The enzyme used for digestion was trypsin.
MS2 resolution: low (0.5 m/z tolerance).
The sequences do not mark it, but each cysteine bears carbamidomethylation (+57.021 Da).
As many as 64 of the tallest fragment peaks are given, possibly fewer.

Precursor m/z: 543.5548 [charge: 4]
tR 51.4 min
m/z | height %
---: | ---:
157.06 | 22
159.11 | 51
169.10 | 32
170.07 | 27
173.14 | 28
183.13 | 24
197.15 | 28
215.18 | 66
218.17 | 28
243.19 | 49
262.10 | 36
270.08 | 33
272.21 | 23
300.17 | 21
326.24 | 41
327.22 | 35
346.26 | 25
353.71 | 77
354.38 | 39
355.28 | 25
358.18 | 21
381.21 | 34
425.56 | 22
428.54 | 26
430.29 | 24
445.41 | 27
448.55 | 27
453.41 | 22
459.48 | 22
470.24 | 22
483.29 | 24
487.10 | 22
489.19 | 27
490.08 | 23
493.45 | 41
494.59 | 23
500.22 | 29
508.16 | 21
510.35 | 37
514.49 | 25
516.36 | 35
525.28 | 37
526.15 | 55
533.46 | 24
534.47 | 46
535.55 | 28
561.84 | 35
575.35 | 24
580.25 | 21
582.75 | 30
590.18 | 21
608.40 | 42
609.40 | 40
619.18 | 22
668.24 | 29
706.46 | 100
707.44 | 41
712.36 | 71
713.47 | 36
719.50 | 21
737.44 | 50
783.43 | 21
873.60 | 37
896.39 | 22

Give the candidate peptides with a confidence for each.
SGPIKPEKVIESSIPVEYAK, probability 99%

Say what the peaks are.
218.17: y(2); 381.21: y(3); 483.29: b(5); 510.35: y(4); 525.28: b(10)(2+); 561.84: y(10)(2+); 580.25: b(6); 590.18: b(11)(2+); 668.24: y(12)(2+) or b(13)-H2O(2+); 706.46: y(6); 707.44: y(6) 13C; 896.39: b(17)(2+)

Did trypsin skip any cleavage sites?
Missed after K8; count 1.

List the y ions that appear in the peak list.
y2, y3, y4, y6 and y10.

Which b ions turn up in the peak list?
b5, b6, b10, b11 and b17.